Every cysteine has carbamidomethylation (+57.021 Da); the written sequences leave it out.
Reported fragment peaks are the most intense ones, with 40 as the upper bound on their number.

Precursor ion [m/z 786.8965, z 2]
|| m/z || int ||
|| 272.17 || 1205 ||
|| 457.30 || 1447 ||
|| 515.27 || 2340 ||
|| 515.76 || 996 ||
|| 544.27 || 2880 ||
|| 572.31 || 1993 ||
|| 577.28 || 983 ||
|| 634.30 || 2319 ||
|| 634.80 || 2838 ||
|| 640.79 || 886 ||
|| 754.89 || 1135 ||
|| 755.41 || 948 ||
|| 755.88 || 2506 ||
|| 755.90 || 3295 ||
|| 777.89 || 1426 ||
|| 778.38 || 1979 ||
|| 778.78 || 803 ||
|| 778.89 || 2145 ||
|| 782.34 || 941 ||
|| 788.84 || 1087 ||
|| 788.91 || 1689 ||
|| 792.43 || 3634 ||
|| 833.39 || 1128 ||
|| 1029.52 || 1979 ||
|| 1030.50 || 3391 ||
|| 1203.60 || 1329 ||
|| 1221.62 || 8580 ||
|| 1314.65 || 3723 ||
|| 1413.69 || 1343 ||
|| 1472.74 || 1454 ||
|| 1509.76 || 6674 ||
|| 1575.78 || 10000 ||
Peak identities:
y2: 272.17
y4: 457.30
y9++: 515.27
b6: 544.27
y5: 572.31
p-CH4SO++: 754.89
p-H2O++: 777.89
p-NH3++: 778.38
y7: 833.39
y9: 1029.52
Top candidate: TGTGNLPVM(ox)NDGKPR (90%)
Mods: oxidation on M9
Mass error: +3.7 ppm
Explained intensity: 22%
Bond coverage: 5 of 14
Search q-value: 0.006
Residues whose order the peaks leave open: T1-L6, P7-V8, M9-N10, G12-K13, P14-R15

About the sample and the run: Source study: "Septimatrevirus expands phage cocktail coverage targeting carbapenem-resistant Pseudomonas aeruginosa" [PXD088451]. Peptides were produced with trypsin as the protease. Spectrometer: timsTOF HT.